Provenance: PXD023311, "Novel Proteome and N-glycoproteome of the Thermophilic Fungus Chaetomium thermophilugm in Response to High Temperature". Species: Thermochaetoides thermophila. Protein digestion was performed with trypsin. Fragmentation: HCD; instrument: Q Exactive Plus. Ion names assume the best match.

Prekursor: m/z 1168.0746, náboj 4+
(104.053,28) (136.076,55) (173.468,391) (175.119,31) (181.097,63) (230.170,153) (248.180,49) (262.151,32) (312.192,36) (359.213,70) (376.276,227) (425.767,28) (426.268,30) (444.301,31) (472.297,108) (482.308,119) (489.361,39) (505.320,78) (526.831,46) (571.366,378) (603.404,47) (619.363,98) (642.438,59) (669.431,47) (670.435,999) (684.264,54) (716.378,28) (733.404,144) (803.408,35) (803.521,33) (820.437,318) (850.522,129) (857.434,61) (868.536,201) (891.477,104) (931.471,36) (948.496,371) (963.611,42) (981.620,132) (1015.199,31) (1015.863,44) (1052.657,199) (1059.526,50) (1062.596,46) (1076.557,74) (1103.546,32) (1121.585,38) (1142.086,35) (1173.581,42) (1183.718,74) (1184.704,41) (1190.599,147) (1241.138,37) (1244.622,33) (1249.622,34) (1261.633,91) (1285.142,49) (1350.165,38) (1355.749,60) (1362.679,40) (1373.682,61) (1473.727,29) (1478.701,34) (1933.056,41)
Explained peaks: 376.276 [y1+ +K(+229.16)]; 505.320 [y2+ +E]; 619.363 [y3+ +N]; 733.404 [y4+ +N]; 820.437 [y5+ +S]; 891.477 [y6+ +A]; 948.496 [y7+ +G]; 1076.557 [y8+ +Q]; 1190.599 [y9+ +N]; 1261.633 [y10+ +A]; 1362.679 [y11+ +T]; 1249.622 [y20++]; 1285.142 [y21++ +A]; 1478.701 [y24++ +EEE]; 359.213 [b1+ +(+229.16)-E]; 472.297 [b2+ +I]; 571.366 [b3+ +V]; 670.435 [b4+ +V]; 868.536 [b6+ +PT]; 981.620 [b7+ +L]; 1052.657 [b8+ +A]; 1355.749 [b11+ +MGD]; 716.378 [y4-NH3+]; 803.408 [y5-NH3+]; 931.471 [y7-NH3+]; 1059.526 [y8-NH3+]; 1173.581 [y9-NH3+]; 850.522 [b6-H2O+]; 963.611 [b7-H2O+]; 444.301 [a2+]; 642.438 [a4+]; 312.192 [int. PTL]; 104.053 [imm. M]; 230.170 [whole tag]
Best match: (+229.16)-EIVVPTLAMGDDNEEEEADTK(+229.16)AESSTSTANQGASNNEK(+229.16)
Conf.: 99%
Mods: a TMT 6/10/11-plex tag on the N-terminus, a TMT 6/10/11-plex tag on K21 and a TMT 6/10/11-plex tag on K38; Elemental formula: C183[13C]12H317N48[15N]3O78S; Monoisotopic mass: 4668.2441 Da; Share of listed intensity explained: 73%; Cleavages seen: 22 of 37; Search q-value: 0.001; Protein match: TUG ubiquitin-like domain-containing protein (CTHT_0054180, G0SBN2); Protein's organism: Chaetomium thermophilum; Measured neutral mass: 4668.269 Da